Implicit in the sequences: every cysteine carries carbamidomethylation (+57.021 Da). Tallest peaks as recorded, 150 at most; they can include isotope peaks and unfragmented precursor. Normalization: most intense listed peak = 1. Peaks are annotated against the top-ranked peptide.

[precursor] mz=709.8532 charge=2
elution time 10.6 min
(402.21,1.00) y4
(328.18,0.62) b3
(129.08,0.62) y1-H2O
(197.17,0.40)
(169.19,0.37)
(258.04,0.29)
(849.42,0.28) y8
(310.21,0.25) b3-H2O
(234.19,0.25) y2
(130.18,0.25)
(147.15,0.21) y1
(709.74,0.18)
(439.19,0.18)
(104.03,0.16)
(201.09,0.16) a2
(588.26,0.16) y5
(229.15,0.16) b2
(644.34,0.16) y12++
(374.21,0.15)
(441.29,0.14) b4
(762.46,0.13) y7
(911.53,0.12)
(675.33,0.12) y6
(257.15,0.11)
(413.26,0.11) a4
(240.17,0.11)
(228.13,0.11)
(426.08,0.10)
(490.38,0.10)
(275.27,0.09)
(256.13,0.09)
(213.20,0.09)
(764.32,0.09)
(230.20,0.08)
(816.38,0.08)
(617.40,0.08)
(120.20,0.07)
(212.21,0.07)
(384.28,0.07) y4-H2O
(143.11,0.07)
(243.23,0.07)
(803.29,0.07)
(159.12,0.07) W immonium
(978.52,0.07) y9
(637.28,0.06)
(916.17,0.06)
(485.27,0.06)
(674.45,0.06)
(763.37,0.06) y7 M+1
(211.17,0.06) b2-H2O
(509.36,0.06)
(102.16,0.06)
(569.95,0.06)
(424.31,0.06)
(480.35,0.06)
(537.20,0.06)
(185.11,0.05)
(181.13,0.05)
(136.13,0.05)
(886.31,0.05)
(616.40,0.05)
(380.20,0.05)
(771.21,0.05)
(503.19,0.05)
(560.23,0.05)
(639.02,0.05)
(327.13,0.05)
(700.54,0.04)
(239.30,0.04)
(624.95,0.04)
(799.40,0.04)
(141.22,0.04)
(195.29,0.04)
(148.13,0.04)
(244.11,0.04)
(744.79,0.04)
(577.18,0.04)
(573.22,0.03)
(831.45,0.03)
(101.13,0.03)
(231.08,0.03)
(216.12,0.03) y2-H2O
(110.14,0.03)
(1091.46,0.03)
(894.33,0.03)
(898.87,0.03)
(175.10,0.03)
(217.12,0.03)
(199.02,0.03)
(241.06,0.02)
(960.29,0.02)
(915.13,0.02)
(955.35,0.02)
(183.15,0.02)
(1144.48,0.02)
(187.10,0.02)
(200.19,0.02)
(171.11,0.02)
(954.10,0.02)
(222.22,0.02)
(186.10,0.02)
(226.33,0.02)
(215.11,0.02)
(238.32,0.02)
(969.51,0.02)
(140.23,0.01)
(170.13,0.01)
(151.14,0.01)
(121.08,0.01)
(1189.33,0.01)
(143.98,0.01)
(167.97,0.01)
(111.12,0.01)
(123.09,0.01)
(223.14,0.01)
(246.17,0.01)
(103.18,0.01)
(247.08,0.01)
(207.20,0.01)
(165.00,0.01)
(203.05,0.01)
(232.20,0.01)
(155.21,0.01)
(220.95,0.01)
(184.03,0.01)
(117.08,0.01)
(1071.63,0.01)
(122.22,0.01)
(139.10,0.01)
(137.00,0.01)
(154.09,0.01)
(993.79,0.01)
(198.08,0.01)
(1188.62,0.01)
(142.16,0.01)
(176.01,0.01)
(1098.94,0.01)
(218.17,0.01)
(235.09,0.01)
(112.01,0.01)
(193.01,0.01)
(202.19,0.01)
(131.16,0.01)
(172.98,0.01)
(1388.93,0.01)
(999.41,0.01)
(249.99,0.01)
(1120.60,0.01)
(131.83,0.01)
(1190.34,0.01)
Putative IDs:
1. MPVLESSSWPASK (prob. 0.99)
Modified residues: none | Calculated monoisotopic mass: 1417.6912 Da | Error: +0.5 ppm | Bonds covered: 11 of 12 | Order taken from the database: P10-A11

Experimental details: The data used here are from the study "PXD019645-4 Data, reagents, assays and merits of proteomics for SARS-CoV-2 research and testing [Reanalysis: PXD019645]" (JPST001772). Cleavage enzyme: trypsin. The spectra were recorded on Orbitrap Fusion Lumos. Expect fragment mass errors of up to 0.5 m/z.